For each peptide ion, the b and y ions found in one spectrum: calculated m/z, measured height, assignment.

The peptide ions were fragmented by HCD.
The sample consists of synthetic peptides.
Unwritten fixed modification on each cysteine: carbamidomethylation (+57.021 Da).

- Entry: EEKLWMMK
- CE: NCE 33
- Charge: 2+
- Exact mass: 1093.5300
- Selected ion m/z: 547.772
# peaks
147.113, 100 "y1"
278.153, 33 "y2"
409.194, 27 "y3"
409.199, 27 "b6++"
418.730, 17 "y6++"
483.251, 9 "y7++"
595.273, 41 "y4"
686.351, 5 "b5"
708.357, 32 "y5"
836.452, 14 "y6"
965.495, 7 "y7"
$$$$

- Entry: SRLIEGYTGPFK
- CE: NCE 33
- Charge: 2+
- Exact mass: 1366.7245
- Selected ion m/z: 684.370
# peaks
147.113, 46 "y1"
244.140, 10 "b2"
294.181, 30 "y2"
357.224, 4 "b3"
391.234, 38 "y3"
410.222, 2 "b7++"
448.255, 40 "y4"
460.745, 3 "b8++"
470.309, 8 "b4"
489.256, 6 "b9++"
537.783, 3 "b10++"
549.303, 22 "y5"
599.351, 24 "b5"
640.854, 2 "y11++"
656.373, 14 "b6"
712.366, 5 "y6"
819.436, 22 "b7"
898.430, 16 "y8"
920.484, 21 "b8"
977.505, 100 "b9"
1011.515, 10 "y9"
1124.599, 13 "y10"
1221.626, 28 "b11"
$$$$

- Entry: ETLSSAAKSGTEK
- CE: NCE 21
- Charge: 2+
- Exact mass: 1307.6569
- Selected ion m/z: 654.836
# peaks
147.113, 62 "y1"
231.098, 20 "b2"
344.182, 6 "b3"
431.214, 14 "b4"
483.249, 26 "y10++"
521.257, 38 "y5"
539.791, 100 "y11++"
589.283, 8 "b6"
590.314, 34 "y12++"
720.389, 55 "y7"
791.426, 39 "y8"
878.458, 44 "y9"
965.490, 70 "y10"
1078.574, 21 "y11"
$$$$